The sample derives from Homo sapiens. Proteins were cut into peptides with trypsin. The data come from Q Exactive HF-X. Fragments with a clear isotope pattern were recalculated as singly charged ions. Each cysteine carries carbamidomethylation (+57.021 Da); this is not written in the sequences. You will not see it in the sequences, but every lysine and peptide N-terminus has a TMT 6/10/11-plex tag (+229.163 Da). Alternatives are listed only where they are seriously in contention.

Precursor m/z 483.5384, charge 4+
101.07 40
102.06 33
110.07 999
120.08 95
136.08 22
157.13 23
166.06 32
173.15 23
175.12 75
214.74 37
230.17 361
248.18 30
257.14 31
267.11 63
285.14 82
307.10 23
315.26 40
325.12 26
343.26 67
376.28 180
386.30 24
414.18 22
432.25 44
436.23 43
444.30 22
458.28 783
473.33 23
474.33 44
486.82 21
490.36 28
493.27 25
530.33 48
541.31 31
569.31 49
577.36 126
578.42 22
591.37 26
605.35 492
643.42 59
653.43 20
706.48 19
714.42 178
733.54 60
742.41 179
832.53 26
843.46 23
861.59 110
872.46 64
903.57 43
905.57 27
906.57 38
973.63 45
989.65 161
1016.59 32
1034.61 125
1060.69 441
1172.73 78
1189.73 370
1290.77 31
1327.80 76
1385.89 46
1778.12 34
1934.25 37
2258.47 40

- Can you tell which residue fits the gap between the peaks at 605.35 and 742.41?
  The interval measures 137.06 and matches histidine (H), residue mass 137.06.

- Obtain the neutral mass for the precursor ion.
  Multiplying (m/z − 1.00728) by 4 gives a neutral mass of 1930.124 Da.

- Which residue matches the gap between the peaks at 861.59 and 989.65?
  The difference is 128.06, which corresponds to glutamine (Q), residue mass 128.06.

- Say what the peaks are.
  101.07 = imm(Q), 102.06 = imm(E), 110.07 = imm(H), 120.08 = imm(F), 230.17 = tag ion, 257.14 = int. FH-CO, 267.11 = int. HE, 285.14 = int. FH, 315.26 = a(1), 343.26 = b(1), 376.28 = y(1), 414.18 = int. FHE, 436.23 = b(5)++, 458.28 = b(2), 486.82 = y(4)-NH3++, 577.36 = a(3), 605.35 = b(3), 714.42 = a(4), 733.54 = y(2), 742.41 = b(4), 861.59 = y(3), 989.65 = y(4), 1060.69 = y(5), 1189.73 = y(6)

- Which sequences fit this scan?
  #1 LDFHEAQQKK | almost certain, 99%

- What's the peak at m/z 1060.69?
  For m/z 1060.69, the assignment is y(5): the last 5 residues (AQQKK), charge 1+.

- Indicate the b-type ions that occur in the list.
  b1, b2, b3, b4 and b5.